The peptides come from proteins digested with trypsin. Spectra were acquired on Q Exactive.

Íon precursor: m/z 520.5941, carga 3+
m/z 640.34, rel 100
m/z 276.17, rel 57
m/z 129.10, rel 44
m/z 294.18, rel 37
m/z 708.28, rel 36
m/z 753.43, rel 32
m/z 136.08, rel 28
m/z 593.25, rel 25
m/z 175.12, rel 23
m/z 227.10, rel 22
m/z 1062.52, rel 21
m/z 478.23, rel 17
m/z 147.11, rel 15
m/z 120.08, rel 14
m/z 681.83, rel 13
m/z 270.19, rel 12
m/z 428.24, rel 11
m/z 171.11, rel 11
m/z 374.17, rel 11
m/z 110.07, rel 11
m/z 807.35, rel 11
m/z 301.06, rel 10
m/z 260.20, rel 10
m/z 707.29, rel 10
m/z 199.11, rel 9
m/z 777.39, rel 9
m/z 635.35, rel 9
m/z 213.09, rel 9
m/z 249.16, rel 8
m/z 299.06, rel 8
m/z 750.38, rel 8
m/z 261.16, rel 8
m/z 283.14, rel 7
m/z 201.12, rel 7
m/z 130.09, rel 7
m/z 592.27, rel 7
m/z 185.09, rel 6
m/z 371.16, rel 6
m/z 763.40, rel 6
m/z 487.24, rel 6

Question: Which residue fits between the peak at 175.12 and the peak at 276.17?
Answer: Difference 101.05, in line with threonine (T) (residue mass 101.05).

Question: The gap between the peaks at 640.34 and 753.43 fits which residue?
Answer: They sit 113.09 apart, and that matches leucine or isoleucine (L/I) (residue mass 113.08).

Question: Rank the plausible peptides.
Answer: RIPGTDIVDN[Deamidated]SDTR - near certain, 98%

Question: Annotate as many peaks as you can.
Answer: 175.12 y1 | 276.17 y2 | 478.23 y4 | 593.25 y5 | 708.28 y6 | 807.35 y7 | 270.19 b2 | 640.34 b6 | 753.43 b7 | 374.17 y3-NH3 | 371.16 int. PGTD

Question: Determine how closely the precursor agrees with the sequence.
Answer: Expected m/z 520.5935; deviation +1.1 ppm.

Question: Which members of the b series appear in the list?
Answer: b2, b6 and b7.